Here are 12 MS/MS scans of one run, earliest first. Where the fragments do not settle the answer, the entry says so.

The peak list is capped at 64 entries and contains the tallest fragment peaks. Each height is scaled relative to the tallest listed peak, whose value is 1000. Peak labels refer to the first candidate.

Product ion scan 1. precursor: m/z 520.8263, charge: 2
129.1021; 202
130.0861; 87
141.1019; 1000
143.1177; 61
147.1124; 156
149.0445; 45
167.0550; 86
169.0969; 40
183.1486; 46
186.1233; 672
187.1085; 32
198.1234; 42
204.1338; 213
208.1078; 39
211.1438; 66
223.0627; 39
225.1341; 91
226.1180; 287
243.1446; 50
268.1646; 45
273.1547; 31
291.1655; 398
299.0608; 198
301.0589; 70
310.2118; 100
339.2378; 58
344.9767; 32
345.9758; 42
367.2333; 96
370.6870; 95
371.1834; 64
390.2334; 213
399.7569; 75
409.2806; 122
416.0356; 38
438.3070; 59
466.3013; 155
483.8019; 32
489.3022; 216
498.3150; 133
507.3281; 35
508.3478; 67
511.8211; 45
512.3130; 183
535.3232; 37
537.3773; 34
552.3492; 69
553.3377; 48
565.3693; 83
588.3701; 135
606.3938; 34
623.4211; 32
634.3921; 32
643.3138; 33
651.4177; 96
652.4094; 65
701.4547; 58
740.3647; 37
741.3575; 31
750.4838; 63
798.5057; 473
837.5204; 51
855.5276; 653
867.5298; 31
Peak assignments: 147.1124 is y1 +K, 204.1338 is y2 +G, 291.1655 is y3 +S, 390.2334 is y4 +V, 489.3022 is y5 +V, 588.3701 is y6 +V, 701.4547 is y7 +L, 798.5057 is y8 +P, 399.7569 is y8(2+), 855.5276 is y9 +G, 186.1233 is b1 +(+57.02)-K, 243.1446 is b2 +G, 552.3492 is b5 +PLV, 651.4177 is b6 +V, 750.4838 is b7 +V, 837.5204 is b8 +S, 129.1021 is y1-H2O, 130.0861 is y1-NH3, 187.1085 is y2-NH3, 273.1547 is y3-H2O, 225.1341 is b2-H2O, 226.1180 is b2-NH3, 535.3232 is b5-NH3, 268.1646 is b5-NH3(2+), 634.3921 is b6-NH3, 367.2333 is b7-NH3(2+), 623.4211 is a6, 511.8211 is precursor-H2O(2+), 512.3130 is precursor-NH3(2+), 183.1486 is int(PL-CO), 211.1438 is int(PL), 310.2118 is int(PLV), 409.2806 is int(PLVV), 508.3478 is int(PLVVV)
Interpretation: (+57.02)-KGPLVVVSGK
Estimated confidence: fair, 80%
Next best: K(+57.02)GPLVVVSGK (speculative, 10%)
The doubt is over which residue is modified.
From protein: Large ribosomal subunit protein uL4 (rpl4, Q54Z69)

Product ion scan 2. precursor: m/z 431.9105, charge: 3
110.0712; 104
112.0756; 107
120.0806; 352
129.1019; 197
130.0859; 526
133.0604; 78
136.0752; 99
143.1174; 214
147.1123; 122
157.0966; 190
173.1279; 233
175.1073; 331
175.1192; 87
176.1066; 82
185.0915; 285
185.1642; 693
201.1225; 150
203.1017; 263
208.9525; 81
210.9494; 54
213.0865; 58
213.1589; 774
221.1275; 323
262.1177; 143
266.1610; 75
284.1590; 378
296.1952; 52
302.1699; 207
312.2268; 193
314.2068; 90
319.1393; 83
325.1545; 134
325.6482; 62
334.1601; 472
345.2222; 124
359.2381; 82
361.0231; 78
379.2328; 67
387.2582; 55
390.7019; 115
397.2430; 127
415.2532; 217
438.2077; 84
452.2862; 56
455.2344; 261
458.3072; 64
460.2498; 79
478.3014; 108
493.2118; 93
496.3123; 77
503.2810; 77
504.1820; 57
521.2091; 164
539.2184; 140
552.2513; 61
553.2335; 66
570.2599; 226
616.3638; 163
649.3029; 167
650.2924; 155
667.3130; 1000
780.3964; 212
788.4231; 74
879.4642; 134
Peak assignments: 147.1123 is y1 +K, 455.2344 is y4 +GNH, 570.2599 is y5 +N(+0.98), 667.3130 is y6 +P, 334.1601 is y6(2+), 780.3964 is y7 +L, 390.7019 is y7(2+), 879.4642 is y8 +V, 203.1017 is b2 +TT, 302.1699 is b3 +V, 415.2532 is b4 +L, 129.1019 is y1-H2O, 130.0859 is y1-NH3, 266.1610 is y2-H2O, 438.2077 is y4-NH3, 553.2335 is y5-NH3, 650.2924 is y6-NH3, 325.6482 is y6-NH3(2+), 185.0915 is b2-H2O, 284.1590 is b3-H2O, 397.2430 is b4-H2O, 496.3123 is b5-H2O, 175.1073 is a2, 387.2582 is a4, 173.1279 is int(TV-CO), 185.1642 is int(VL-CO), 201.1225 is int(TV), 213.0865 is int(PN(+0.98)), 213.1589 is int(VL), 296.1952 is int(TVL-H2O), 312.2268 is int(VLV), 314.2068 is int(TVL), 521.2091 is int(PN(+0.98)GNH), 110.0712 is imm. H
Interpretation: TTVLVLPN(+0.98)GNHK
Estimated confidence: firm, 98%
Next best: none in contention
PTMs: deamidation on N8 | Chemical formula: C57H96N16O18 | From protein: Proliferation-associated protein A (prlA, Q1ZXG4)

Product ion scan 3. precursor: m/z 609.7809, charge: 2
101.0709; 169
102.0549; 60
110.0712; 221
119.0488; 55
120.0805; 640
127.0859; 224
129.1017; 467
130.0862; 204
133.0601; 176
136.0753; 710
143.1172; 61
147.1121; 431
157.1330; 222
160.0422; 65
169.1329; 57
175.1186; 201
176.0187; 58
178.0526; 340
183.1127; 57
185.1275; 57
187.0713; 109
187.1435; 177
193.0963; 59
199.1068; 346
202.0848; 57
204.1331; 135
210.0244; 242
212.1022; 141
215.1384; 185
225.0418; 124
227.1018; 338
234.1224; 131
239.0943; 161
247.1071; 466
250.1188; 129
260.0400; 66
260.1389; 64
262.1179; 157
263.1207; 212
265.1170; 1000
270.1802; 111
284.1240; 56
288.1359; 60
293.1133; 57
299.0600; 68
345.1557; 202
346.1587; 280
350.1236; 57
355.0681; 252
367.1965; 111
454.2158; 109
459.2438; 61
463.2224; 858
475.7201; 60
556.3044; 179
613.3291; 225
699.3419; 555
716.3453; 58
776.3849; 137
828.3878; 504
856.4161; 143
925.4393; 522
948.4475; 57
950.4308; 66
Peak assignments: 147.1121 is y1 +K, 367.1965 is y3 +GY, 699.3419 is y6 +GFQ, 828.3878 is y7 +E, 925.4393 is y8 +P, 463.2224 is y8(2+), 293.1133 is b2 +EY, 129.1017 is y1-H2O, 130.0862 is y1-NH3, 454.2158 is y8-H2O(2+), 102.0549 is a1, 265.1170 is a2, 187.0713 is int(EG), 199.1068 is int(PE-CO), 227.1018 is int(PE), 284.1240 is int(PEG), 101.0709 is imm. Q, 120.0805 is imm. F, 136.0753 is imm. Y
Interpretation: EYPEGFQGYK picked at isotope +1
Estimated confidence: firm, 98%
Next best: none in contention
PTMs: none | Chemical formula: C57H76N12O18 | From protein: propionyl-CoA carboxylase (pccA, Q553S7)

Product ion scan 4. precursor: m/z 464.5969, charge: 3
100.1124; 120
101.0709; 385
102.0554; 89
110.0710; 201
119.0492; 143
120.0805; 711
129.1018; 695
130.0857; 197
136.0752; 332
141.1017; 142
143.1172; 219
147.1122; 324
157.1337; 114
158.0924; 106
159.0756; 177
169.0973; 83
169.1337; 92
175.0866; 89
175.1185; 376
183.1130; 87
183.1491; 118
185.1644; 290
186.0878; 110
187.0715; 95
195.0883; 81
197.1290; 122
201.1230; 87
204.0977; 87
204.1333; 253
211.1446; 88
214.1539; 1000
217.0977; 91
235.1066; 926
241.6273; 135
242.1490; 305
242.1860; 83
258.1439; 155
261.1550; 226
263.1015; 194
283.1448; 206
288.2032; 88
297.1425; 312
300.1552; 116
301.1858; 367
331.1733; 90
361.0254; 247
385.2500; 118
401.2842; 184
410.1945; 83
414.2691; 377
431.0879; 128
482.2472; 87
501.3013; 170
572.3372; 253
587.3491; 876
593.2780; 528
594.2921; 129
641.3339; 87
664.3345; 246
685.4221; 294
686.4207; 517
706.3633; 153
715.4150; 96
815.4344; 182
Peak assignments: 175.1185 is y1 +R, 288.2032 is y2 +I, 401.2842 is y3 +I, 587.3491 is y5 +GE, 686.4207 is y6 +V, 593.2780 is b5, 297.1425 is b5(2+), 706.3633 is b6 +L, 158.0924 is y1-NH3, 129.1018 is a2, 300.1552 is int(GEI), 101.0709 is imm. Q, 102.0554 is imm. E, 110.0710 is imm. H
Interpretation: VGH(+57.02)NQLVGEIIR
Estimated confidence: tentative, 45%
Next best: (+57.02)-VGHNQLVGEIIR (speculative, 25%)
The doubt is over which residue is modified.

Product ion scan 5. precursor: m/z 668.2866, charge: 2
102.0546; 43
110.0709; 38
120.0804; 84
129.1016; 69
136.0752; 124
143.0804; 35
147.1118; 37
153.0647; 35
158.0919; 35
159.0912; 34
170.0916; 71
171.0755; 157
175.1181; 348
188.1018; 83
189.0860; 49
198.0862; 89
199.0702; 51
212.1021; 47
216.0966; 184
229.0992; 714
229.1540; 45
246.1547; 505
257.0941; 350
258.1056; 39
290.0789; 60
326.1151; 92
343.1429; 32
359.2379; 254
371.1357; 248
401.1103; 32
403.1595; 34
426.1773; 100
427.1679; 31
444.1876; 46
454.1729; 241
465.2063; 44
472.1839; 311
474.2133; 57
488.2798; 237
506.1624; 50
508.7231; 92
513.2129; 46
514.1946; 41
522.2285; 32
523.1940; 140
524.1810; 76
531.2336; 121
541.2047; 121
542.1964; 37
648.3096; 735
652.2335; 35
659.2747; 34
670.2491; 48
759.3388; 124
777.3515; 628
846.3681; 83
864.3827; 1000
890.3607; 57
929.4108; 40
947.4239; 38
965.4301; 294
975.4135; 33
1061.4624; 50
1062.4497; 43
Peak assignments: 175.1181 is y1 +R, 246.1547 is y2 +A, 359.2379 is y3 +I, 488.2798 is y4 +E, 648.3096 is y5 +C(+57.02), 777.3515 is y6 +E, 864.3827 is y7 +S, 965.4301 is y8 +T, 257.0941 is b2 +C(+39.99)L, 371.1357 is b3 +N, 472.1839 is b4 +T, 158.0919 is y1-NH3, 759.3388 is y6-H2O, 846.3681 is y7-H2O, 947.4239 is y8-H2O, 474.2133 is y8-H2O(2+), 1061.4624 is y9-H2O, 1062.4497 is y9-NH3, 531.2336 is y9-H2O(2+), 454.1729 is b4-H2O, 541.2047 is b5-H2O, 670.2491 is b6-H2O, 229.0992 is a2, 343.1429 is a3, 444.1876 is a4, 659.2747 is precursor-H2O(2+), 171.0755 is int(TS-H2O), 188.1018 is int(NT-CO), 189.0860 is int(TS), 198.0862 is int(NT-H2O), 216.0966 is int(NT), 290.0789 is int(EC(+57.02)), 403.1595 is int(C(+57.02)EI), 102.0546 is imm. E
Interpretation: C(+39.99)LNTSEC(+57.02)EIAR
Estimated confidence: fair, 75%
Next best: none in contention

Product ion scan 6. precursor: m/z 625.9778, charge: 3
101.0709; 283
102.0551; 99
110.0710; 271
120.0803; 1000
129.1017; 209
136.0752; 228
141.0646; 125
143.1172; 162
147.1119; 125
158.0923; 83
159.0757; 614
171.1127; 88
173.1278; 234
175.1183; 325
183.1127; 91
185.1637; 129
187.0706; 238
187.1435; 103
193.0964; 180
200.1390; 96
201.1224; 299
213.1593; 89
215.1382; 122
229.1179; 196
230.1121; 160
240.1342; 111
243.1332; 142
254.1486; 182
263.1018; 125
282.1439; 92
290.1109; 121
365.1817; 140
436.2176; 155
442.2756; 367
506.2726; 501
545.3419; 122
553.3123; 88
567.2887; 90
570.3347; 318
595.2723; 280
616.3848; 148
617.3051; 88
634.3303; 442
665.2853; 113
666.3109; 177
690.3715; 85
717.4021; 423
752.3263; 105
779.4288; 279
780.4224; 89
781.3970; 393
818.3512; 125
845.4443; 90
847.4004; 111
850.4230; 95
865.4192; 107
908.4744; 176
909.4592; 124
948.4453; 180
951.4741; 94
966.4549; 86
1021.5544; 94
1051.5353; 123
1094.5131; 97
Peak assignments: 175.1183 is y1 +R, 506.2726 is y4 +AM(+15.99)L, 634.3303 is y5 +Q, 781.3970 is y6 +F, 909.4592 is y7 +Q, 187.0706 is b2 +DA, 752.3263 is b7, 865.4192 is b8 +L, 966.4549 is b9 +T, 1094.5131 is b10 +Q, 158.0923 is y1-NH3, 442.2756 is y4-CH4SO, 570.3347 is y5-CH4SO, 617.3051 is y5-NH3, 717.4021 is y6-CH4SO, 847.4004 is b8-H2O, 948.4453 is b9-H2O, 159.0757 is a2, 101.0709 is imm. Q, 110.0710 is imm. H, 120.0803 is imm. F
Interpretation: DANNIHSLTQFQAM(+15.99)LR picked at isotope +1
Estimated confidence: firm, 99%
Next best: none in contention
PTMs: oxidation on M14 | Chemical formula: C79H127N25O26S | From protein: Phospholipase B-like protein A (plbA, Q550U9)

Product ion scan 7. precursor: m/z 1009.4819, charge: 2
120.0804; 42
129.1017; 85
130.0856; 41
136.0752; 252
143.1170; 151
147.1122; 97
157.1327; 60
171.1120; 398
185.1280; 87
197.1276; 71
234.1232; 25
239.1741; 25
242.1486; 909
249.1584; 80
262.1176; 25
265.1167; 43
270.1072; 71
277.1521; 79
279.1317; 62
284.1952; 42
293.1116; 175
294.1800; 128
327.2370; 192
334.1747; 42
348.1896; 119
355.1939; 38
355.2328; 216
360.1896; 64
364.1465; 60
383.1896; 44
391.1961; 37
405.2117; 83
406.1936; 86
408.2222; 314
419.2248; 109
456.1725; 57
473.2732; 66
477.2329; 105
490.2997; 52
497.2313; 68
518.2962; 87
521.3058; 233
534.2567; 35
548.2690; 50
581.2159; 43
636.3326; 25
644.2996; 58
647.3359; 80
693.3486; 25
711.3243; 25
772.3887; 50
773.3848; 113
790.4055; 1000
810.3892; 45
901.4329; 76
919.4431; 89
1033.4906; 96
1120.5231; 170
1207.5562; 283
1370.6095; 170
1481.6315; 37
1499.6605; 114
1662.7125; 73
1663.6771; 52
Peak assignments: 147.1122 is y1 +K, 294.1800 is y2 +F, 408.2222 is y3 +N, 521.3058 is y4 +I, 636.3326 is y5 +D, 693.3486 is y6 +G, 790.4055 is y7 +P, 919.4431 is y8 +E, 1033.4906 is y9 +N, 1120.5231 is y10 +S, 1207.5562 is y11 +S, 1370.6095 is y12 +Y, 1499.6605 is y13 +E, 1662.7125 is y14 +Y, 171.1120 is b2 +AV, 242.1486 is b3 +A, 355.2328 is b4 +L, 518.2962 is b5 +Y, 647.3359 is b6 +E, 129.1017 is y1-H2O, 130.0856 is y1-NH3, 277.1521 is y2-NH3, 391.1961 is y3-NH3, 772.3887 is y7-H2O, 773.3848 is y7-NH3, 901.4329 is y8-H2O, 143.1170 is a2, 327.2370 is a4, 490.2997 is a5, 157.1327 is int(AL-CO), 185.1280 is int(AL), 234.1232 is int(NF-CO), 262.1176 is int(NF), 265.1167 is int(YE-CO), 270.1072 is int(PGD), 284.1952 is int(VAL), 293.1116 is int(YE), 348.1896 is int(ALY), 383.1896 is int(PGDI), 406.1936 is int(LYE), 456.1725 is int(YEY), 477.2329 is int(ALYE), 497.2313 is int(PGDIN), 644.2996 is int(PGDINF), 120.0804 is imm. F, 136.0752 is imm. Y
Interpretation: AVALYEYSSNEPGDINFK picked at isotope +1
Estimated confidence: firm, 99%
Next best: none in contention
PTMs: none | Chemical formula: C91H133N21O31 | From protein: WH2 domain-containing protein (DDB_G0269708, Q55DC0)

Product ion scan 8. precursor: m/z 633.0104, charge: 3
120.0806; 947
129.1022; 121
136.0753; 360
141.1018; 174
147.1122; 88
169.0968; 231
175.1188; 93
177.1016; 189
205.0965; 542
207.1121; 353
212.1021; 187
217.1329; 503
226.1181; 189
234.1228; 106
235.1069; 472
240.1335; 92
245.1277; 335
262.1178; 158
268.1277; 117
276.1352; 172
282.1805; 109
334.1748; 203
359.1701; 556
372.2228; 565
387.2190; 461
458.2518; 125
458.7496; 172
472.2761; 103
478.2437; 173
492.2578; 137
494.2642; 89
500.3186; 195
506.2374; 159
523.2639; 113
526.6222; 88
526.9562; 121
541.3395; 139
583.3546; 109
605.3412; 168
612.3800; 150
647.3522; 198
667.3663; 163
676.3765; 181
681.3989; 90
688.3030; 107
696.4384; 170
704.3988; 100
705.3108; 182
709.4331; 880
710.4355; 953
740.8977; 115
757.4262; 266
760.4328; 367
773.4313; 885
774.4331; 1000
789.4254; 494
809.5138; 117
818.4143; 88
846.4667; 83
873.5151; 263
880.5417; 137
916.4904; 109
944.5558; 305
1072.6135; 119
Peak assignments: 147.1122 is y1 +K, 372.2228 is y3 +PQ, 500.3186 is y4 +K, 647.3522 is y5 +M(+15.99), 760.4328 is y6 +L, 873.5151 is y7 +I, 944.5558 is y8 +A, 1072.6135 is y9 +Q, 667.3663 is y11(2+) +NF, 740.8977 is y12(2+) +F, 789.4254 is y13(2+) +P, 526.6222 is y13(3+), 205.0965 is b2 +FG, 129.1022 is y1-H2O, 583.3546 is y5-CH4SO, 696.4384 is y6-CH4SO, 757.4262 is y13-CH4SO(2+), 177.1016 is a2, 359.1701 is int(PFN), 506.2374 is int(PFNF), 120.0806 is imm. F, 526.9562 is y13(3+) isotope
Interpretation: FGIPFNFQAILM(+15.99)KPQK picked at isotope +2
Estimated confidence: good, 90%
Next best: none in contention
PTMs: oxidation on M12 | Chemical formula: C91H139N21O21S | From protein: V-type proton ATPase subunit C (vatC, P54648)

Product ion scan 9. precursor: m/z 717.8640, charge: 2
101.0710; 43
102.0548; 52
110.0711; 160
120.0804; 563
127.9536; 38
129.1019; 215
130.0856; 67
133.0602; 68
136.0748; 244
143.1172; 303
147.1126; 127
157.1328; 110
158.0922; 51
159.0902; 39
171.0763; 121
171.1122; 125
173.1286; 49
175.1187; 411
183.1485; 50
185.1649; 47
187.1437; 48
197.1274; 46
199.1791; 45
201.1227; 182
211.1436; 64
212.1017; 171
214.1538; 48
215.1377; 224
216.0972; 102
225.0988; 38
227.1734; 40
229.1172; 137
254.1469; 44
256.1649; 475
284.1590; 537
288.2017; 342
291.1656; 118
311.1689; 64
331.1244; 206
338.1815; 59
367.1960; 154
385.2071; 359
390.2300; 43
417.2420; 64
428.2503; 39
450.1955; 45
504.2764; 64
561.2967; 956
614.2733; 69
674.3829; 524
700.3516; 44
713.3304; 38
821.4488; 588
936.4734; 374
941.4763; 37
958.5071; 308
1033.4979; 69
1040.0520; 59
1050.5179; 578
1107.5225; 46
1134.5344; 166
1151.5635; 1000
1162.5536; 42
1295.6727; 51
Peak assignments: 175.1187 is y1 +R, 288.2017 is y2 +L, 417.2420 is y3 +E, 504.2764 is y4 +S, 561.2967 is y5 +G, 674.3829 is y6 +I, 821.4488 is y7 +F, 936.4734 is y8 +D, 1050.5179 is y9 +N, 1151.5635 is y10 +T, 171.0763 is b2 +(+27.99)-AA, 284.1590 is b3 +I, 385.2071 is b4 +T, 614.2733 is b6 +ND, 158.0922 is y1-NH3, 1033.4979 is y9-NH3, 1134.5344 is y10-NH3, 367.1960 is b4-H2O, 256.1649 is a3, 143.1172 is int(IG-CO), 171.1122 is int(IG), 187.1437 is int(IT-CO), 197.1274 is int(IT-H2O), 215.1377 is int(IT), 216.0972 is int(TN), 331.1244 is int(TND), 102.0548 is imm. E, 120.0804 is imm. F
Interpretation: (+27.99)-AAITNDFIGSELR
Estimated confidence: good, 90%
Next best: none in contention
PTMs: formylation on the N-terminus | Chemical formula: C62H99N17O22 | From protein: Mitochondrial-processing peptidase subunit beta (mppB, Q4W6B5)

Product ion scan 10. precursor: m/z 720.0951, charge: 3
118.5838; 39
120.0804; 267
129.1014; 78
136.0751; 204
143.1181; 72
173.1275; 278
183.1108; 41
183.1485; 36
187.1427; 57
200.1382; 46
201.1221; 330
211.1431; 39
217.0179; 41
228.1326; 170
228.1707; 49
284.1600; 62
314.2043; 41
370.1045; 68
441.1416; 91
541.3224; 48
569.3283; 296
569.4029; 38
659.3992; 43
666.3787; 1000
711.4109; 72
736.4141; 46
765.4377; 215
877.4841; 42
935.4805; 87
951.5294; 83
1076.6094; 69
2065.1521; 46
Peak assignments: 569.3283 is y5, 666.3787 is y6 +P, 765.4377 is y7 +V, 951.5294 is y9 +SV, 201.1221 is b2 +SI, 314.2043 is b3 +L, 541.3224 is b5 +NI, 129.1014 is y1-H2O, 228.1326 is y4-NH3(2+), 183.1108 is b2-H2O, 1076.6094 is b10-H2O, 173.1275 is a2, 183.1485 is int(PL-CO), 211.1431 is int(PL)
Interpretation: SILNIQ(+0.98)PLITISVVPPPVEK
Estimated confidence: tentative, 55%
Next best: SILN(+0.98)IQPLITISVVPPPVEK (speculative, 30%)
From protein: Endothelial monocyte-activating polypeptide II pro-EMAP II family protein (DDB_G0291926, Q54DX3)

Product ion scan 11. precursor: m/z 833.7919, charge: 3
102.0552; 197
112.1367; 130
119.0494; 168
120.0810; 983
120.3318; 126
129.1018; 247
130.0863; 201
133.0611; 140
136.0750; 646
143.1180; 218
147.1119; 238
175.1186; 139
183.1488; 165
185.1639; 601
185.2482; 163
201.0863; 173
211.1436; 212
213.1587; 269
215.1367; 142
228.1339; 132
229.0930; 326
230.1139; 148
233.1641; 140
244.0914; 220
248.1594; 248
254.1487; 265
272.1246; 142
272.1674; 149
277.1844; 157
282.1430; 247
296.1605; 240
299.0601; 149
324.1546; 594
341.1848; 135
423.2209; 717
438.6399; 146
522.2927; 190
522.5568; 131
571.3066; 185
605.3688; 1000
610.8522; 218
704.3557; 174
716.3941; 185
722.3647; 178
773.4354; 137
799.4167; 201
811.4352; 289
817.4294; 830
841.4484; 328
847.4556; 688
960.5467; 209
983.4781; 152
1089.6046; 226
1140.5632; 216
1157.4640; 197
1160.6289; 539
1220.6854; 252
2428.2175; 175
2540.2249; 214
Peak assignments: 147.1119 is y1 +K, 248.1594 is y2 +T, 605.3688 is y5 +PFL, 847.4556 is y7 +NQ, 960.5467 is y8 +I, 1089.6046 is y9 +E, 1160.6289 is y10 +A, 841.4484 is y15(2+), 213.1587 is b2 +VL, 817.4294 is b8, 129.1018 is y1-H2O, 130.0863 is y1-NH3, 716.3941 is y6-NH3, 185.1639 is a2, 201.0863 is int(AE), 215.1367 is int(LT), 228.1339 is int(IN), 324.1546 is int(PPE), 423.2209 is int(PPEV), 522.2927 is int(PPEVV), 102.0552 is imm. E, 120.0810 is imm. F
Interpretation: VLAESGLFPPEVVAEINQPFLTK picked at isotope +1
Estimated confidence: good, 90%
Next best: none in contention
PTMs: none | Chemical formula: C117H184N26O34 | From protein: Uncharacterized protein (DDB_G0280801, Q54UV0)

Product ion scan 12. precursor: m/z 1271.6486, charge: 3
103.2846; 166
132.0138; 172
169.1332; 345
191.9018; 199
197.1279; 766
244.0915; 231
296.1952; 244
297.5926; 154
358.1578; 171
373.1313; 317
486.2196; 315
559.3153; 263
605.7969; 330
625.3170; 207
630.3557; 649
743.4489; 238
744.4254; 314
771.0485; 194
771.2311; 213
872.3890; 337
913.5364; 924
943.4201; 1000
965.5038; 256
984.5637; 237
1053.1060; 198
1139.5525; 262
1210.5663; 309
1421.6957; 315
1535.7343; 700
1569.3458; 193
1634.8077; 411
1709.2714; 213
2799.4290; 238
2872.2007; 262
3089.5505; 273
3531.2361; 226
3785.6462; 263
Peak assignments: 559.3153 is y5, 630.3557 is y6 +A, 743.4489 is y7 +I, 913.5364 is y9 +GI, 984.5637 is y10 +A, 1535.7343 is y15, 1634.8077 is y16 +V, 965.5038 is y19(2+) +PVV, 244.0915 is b2 +DQ, 373.1313 is b3 +E, 486.2196 is b4 +I, 872.3890 is b7 +KEE, 943.4201 is b8 +A, 1139.5525 is b10 +PV, 1210.5663 is b11 +A, 605.7969 is b11(2+), 169.1332 is int(PV-CO), 197.1279 is int(PV), 296.1952 is int(PVV), 358.1578 is int(IED), 625.3170 is int(PVAIED)
Interpretation: DQEIKEEAPVAIEDLSNPVVVDSYN(+0.98)AAGIIANNAIK picked at isotope +2
Estimated confidence: good, 90%
Next best: none in contention
PTMs: deamidation on N25 | Chemical formula: C166H268N42O60 | From protein: Proliferation-associated protein A (prlA, Q1ZXG4)

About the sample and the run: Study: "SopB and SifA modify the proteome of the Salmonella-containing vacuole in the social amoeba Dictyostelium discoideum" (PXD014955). Species listed for the study: Dictyostelium discoideum and Salmonella enterica subsp. enterica serovar Typhimurium str. 14028S. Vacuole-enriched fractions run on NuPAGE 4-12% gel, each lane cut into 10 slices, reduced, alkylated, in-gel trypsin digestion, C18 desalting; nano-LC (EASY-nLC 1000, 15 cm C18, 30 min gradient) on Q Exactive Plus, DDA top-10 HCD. Conditions of this sample: fraction: gel slice 6. Protease used: trypsin. Fragmented by HCD.